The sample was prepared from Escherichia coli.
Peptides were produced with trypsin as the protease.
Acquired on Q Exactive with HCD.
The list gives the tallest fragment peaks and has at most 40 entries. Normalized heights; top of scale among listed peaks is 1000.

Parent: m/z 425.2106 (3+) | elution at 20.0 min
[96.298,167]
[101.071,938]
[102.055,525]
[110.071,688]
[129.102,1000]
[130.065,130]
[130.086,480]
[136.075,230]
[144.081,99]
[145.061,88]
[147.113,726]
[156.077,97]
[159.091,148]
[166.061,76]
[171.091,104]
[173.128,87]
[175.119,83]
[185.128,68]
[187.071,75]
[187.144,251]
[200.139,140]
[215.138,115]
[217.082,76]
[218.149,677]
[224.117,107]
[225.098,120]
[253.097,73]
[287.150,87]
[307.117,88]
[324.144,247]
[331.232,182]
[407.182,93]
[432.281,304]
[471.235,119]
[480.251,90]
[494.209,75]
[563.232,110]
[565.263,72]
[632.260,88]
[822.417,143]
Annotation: y1 +K = 147.113, y2 +A = 218.149, y3 +I = 331.232, y4 +T = 432.281, y8 = 822.417, y1-H2O = 129.102, y1-NH3 = 130.086, y2-H2O = 200.139, y9-H2O²⁺ = 471.235, a1 = 101.071, a2 = 287.150, int IA = 185.128, int TI-CO = 187.144, int TI = 215.138, int SE = 217.082, int HS = 225.098, int WH = 324.144, imm(E) = 102.055, imm(H) = 110.071, imm(W) = 159.091
Top hit: [+57.0215]-AWHSSSETIAK, 60%; AWH[+57.0215]SSSETIAK, 10%; something else, 30%